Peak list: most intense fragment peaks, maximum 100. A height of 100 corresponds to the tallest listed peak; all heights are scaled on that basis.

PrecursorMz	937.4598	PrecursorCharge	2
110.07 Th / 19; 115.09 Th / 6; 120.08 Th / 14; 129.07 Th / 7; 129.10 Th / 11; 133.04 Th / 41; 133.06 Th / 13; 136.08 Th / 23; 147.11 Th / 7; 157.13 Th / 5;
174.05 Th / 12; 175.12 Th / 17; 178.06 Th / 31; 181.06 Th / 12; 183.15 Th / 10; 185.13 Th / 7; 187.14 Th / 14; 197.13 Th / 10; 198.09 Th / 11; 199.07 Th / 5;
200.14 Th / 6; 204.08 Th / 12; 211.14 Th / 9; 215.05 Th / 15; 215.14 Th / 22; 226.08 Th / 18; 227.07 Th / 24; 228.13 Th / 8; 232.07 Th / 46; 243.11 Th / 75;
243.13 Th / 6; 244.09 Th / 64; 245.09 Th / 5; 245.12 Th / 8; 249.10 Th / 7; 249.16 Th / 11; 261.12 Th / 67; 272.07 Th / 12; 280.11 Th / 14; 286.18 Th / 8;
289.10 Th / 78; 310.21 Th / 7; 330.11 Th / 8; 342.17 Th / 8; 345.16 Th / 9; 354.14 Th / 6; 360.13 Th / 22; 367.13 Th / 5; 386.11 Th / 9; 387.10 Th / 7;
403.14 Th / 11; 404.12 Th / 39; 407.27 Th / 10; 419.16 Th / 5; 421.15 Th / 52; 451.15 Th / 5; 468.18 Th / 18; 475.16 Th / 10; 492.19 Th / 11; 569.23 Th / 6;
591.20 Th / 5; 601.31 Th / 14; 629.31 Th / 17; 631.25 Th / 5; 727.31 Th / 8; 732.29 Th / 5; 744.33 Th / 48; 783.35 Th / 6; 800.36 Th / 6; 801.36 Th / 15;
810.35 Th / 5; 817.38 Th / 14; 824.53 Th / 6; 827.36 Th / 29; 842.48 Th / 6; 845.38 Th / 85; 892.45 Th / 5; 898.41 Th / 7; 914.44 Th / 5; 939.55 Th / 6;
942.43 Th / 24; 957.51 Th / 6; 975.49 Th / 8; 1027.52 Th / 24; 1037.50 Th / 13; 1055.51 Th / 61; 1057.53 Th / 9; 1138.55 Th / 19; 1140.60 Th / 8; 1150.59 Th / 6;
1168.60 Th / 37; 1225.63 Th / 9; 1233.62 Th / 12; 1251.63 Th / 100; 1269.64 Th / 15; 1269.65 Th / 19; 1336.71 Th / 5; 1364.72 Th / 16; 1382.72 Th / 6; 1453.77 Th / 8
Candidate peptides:
- LYTNHDTPILTIAC[Carbamidomethyl]QN, probability 0.95
Formula: C81H128N22O27S | Intensity explained: 73% | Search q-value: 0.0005 | Protein's organism: Spodoptera frugiperda | Residues the ladder does not order: L1-H5
What each peak is: 110.07 imm(H) | 133.04 imm(C(cam)) | 133.06 y1 | 136.08 imm(Y) | 157.13 int(IA-CO) | 183.15 int(PI-CO) | 185.13 int(IA) | 187.14 int(LT-CO) | 197.13 int(LT-H2O) | 204.08 int(AC[Carbamidomethyl]-CO) | 211.14 int(PI) | 215.14 int(LT) | 232.07 int(AC[Carbamidomethyl]) | 243.11 y2-H2O | 244.09 y2-NH3 | 249.16 a2 | 261.12 y2 | 286.18 int(TIA) | 289.10 int(C[Carbamidomethyl]Q) | 345.16 int(IAC[Carbamidomethyl]) | 354.14 int(HDT) | 360.13 int(AC[Carbamidomethyl]Q) | 367.13 int(NHD) | 403.14 y3-H2O | 404.12 y3-NH3 | 421.15 y3 | 468.18 int(TNHD) | 475.16 y4-NH3 | 492.19 y4 | 601.31 a5 | 629.31 b5 | 727.31 b6-NH3 | 744.33 b6 | 817.38 a7 | 827.36 b7-H2O | 845.38 b7 | 914.44 a8 | 942.43 b8 | 1027.52 a9 | 1037.50 b9-H2O | 1055.51 b9 | 1140.60 a10 | 1150.59 b10-H2O | 1168.60 b10 | 1251.63 b11-H2O | 1269.65 b11 | 1364.72 b12-H2O | 1382.72 b12 | 1453.77 b13

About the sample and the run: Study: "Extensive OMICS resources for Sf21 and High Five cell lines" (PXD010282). The study covers Spodoptera frugiperda and Trichoplusia ni. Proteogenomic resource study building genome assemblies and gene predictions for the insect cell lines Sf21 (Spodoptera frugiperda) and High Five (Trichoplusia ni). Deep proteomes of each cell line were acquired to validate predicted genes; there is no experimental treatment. Experimental condition: strain: Sf21; material: cells; extract: tryptic peptides, high pH reversed-phase prefractionated; method: MaxQuant Andromeda peak list, HCD FTMS. Proteolytic enzyme: trypsin. Fragments with a clear isotope pattern were recalculated as singly charged ions.